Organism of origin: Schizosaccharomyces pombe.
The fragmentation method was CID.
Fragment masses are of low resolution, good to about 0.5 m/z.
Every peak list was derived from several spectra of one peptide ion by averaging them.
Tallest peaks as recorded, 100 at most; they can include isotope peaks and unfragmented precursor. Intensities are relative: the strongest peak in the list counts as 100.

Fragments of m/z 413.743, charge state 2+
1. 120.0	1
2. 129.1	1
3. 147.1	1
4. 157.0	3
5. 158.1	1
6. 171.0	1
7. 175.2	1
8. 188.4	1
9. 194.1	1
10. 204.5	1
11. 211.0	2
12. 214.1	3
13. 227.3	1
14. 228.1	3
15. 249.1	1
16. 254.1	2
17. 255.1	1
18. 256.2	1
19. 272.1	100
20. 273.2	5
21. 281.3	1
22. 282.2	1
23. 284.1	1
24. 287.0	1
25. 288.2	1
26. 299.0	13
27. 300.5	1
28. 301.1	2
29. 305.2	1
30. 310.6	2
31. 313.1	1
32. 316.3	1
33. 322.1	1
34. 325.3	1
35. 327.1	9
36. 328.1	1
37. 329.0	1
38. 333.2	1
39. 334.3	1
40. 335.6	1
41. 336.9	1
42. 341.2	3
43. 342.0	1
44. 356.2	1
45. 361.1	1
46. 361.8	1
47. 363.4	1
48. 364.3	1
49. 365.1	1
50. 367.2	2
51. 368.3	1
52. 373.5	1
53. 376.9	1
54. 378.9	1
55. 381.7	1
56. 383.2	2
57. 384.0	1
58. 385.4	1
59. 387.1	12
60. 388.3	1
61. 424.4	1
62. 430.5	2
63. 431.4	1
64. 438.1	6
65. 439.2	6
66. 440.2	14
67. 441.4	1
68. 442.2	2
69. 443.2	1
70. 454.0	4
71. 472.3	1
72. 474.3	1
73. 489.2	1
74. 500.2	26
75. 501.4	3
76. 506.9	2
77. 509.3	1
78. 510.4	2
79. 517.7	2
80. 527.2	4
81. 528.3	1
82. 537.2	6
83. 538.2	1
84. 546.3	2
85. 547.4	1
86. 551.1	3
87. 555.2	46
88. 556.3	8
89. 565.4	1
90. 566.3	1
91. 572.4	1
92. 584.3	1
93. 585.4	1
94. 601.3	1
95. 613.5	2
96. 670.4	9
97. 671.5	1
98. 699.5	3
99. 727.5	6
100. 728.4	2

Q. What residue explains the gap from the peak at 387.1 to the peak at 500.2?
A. Observed difference: 113.1. Matching residue: leucine or isoleucine (L/I). Residue mass: 113.1.

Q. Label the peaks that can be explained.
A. y2 +PR at 272.1 | y3 +D at 387.1 | y4 +L at 500.2 | y6 +GL at 670.4 | b3 +VGG at 214.1 | b4 +L at 327.1 | b5 +L at 440.2 | b6 +D at 555.2 | b6-H2O at 537.2 | a6 at 527.2 | y3 isotope at 388.3 | b5 isotope at 441.4 | y4 isotope at 501.4 | b6-H2O isotope at 538.2 | b6 isotope at 556.3 | y6 isotope at 671.5

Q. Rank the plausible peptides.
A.
#1 VGGLLDPR (prob. 99%)

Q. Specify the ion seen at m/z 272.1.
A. Peak m/z 272.1 -> y2: the last 2 residues (PR), charge 1+.

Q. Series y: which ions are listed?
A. y2, y3, y4 and y6.

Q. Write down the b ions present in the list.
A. b3, b4, b5 and b6.

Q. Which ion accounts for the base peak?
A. It is y2 at m/z 272.1: the last 2 residues (PR), charge 1+.